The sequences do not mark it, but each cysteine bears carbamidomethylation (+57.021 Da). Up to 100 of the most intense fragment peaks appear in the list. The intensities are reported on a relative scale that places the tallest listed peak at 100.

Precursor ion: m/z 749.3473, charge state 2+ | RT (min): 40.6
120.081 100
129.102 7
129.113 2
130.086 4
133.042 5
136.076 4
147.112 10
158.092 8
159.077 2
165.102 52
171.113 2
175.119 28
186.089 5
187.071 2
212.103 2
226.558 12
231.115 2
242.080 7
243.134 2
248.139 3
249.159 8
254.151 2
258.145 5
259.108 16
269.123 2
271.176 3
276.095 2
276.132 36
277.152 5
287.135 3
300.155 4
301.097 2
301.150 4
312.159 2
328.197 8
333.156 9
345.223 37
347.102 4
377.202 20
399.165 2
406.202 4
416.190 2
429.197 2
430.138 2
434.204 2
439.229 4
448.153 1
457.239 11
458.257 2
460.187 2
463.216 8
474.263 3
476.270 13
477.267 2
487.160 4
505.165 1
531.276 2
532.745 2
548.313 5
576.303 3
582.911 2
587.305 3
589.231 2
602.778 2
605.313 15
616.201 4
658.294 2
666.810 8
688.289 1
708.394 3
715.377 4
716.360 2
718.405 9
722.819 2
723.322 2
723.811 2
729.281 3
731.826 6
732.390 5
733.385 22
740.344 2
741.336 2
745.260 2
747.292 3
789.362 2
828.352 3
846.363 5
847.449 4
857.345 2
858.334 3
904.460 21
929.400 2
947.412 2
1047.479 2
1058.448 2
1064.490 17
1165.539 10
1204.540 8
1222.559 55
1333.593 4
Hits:
- FQGTCGEIEVTEK [confident, 99%]
Modified residues: only the fixed ones
Elemental formula: C63H100N16O24S
Calculated mass: 1496.6817 Da
Precursor error: -1.1 ppm
Matched intensity: 46%
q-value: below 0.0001
Species: Fervidobacterium pennivorans
Precursor neutral mass: 1496.680 Da
Peak annotations: y1 +K = 147.112, y3 +TE = 377.202, y4 +V = 476.270, y5 +E = 605.313, y8 +GEI = 904.460, y9 +C = 1064.490, y9++ = 532.745, y10 +T = 1165.539, b2 +FQ = 276.132, b3 +G = 333.156, b4 +T = 434.204, y1-H2O = 129.102, y1-NH3 = 130.086, y2-H2O = 258.145, y4-H2O = 458.257, y5-H2O = 587.305, y11-H2O++ = 602.778, y12-H2O++ = 666.810, b2-NH3 = 259.108, b4-H2O = 416.190, a2 = 248.139, precursor-H2O++ = 740.344, int. QG-CO = 158.092, int. GT = 159.077, int. QG = 186.089, int. GE = 187.071, int. EI = 243.134, int. QGT-H2O = 269.123, int. QGT = 287.135, int. GEI = 300.155, int. CGE = 347.102, int. GEIE = 429.197, int. CGEI = 460.187, immonium F = 120.081, immonium C(cam) = 133.042

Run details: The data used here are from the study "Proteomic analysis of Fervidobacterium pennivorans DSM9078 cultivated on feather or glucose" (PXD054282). The origin of the sample is Fervidobacterium pennivorans DSM 9078. The sample: strain: DSM 9078; genome: CP003260. enzyme=trypsin. The experiment used Orbitrap Exploris 480 as its mass spectrometer.